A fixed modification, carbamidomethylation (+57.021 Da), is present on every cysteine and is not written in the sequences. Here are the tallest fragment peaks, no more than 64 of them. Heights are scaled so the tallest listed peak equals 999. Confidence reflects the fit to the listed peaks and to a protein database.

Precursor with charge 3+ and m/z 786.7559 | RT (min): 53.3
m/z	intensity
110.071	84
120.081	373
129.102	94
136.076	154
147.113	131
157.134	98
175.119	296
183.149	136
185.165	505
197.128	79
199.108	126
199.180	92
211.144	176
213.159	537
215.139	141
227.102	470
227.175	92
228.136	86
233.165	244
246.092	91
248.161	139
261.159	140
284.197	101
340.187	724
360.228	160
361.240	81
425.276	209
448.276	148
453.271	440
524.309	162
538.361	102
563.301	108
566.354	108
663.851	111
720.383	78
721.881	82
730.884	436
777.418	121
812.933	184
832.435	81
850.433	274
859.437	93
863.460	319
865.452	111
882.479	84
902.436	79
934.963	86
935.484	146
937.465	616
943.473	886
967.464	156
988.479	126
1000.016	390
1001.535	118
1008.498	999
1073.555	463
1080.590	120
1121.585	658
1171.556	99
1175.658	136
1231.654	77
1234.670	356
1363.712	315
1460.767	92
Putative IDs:
  VLFICTANITETIPEPLRDR - 0.99
Explained intensity: 37%; Bond coverage: 9 of 19; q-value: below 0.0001; Organism: Bos taurus; Residues the ladder does not order: V1-L2, N8-I9, T10-I13, P14-D19
Peak assignments: y16 2+ = 943.473 | y19-NH3 2+ = 1121.585 | b2 = 213.159 | a2 = 185.165 | y18 2+ = 1073.555 | y17 2+ = 1000.016 | immonium F = 120.081 | y15 2+ = 863.460 | y1 = 175.119 | y14 2+ = 812.933 | b3 = 360.228 | y13 2+ = 777.418 | y7-NH3 = 865.452 | y11 2+ = 663.851 | y16-NH3 2+ = 934.963 | y7 = 882.479 | b8-NH3 = 902.436
Another precursor seems to contribute: IPELLASGMVDSLTK/2 at m/z 787.43, with y1 = 147.113 | b2 = 211.144 | y2 = 248.161 | b3 = 340.187 | y4 = 448.276 | b4 = 453.271 | y5 = 563.301 | b5 = 566.354 | y8 = 850.433 | y9 = 937.465 | y10 = 1008.498 | y12 = 1234.670 | y13 = 1363.712 | y14 = 1460.767

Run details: organism=Bos taurus. Experimental condition: strain: Holstein; material: rumen epithelium. The protein sample was treated with trypsin for digestion. These are HCD spectra acquired on Q Exactive HF.